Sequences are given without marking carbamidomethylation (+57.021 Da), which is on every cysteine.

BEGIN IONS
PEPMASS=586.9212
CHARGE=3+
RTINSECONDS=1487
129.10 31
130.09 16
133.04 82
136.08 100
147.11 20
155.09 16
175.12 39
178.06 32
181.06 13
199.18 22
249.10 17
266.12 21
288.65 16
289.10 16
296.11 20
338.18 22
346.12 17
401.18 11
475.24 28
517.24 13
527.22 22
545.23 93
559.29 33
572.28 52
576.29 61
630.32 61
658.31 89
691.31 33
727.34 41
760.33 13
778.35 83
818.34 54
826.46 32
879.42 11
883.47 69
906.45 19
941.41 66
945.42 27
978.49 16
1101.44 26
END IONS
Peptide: REDGSICYSDTHYR 99%
Modified residues: only the fixed ones; Formula: C72H107N23O27S; Explained intensity: 63%; Taxon: Sparus aurata; Measured neutral mass: 1757.742 Da; Order not shown by the fragments: R1-D3, G4-S5
Peak identities:
175.12: y1+
338.18: y2+
475.24: y3+
576.29: y4+
288.65: y4++
691.31: y5+
778.35: y6+
941.41: y7+
1101.44: y8+
401.18: b3+
545.23: b5+
658.31: b6+
818.34: b7+
760.33: y6-H2O+
527.22: b5-H2O+
517.24: a5+
630.32: a6+
133.04: imm. C(cam)
136.08: imm. Y

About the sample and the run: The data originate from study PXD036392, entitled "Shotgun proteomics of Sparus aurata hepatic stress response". Organism of origin: Sparus aurata. Proteolysis was carried out with trypsin. Analysis was carried out on Q Exactive.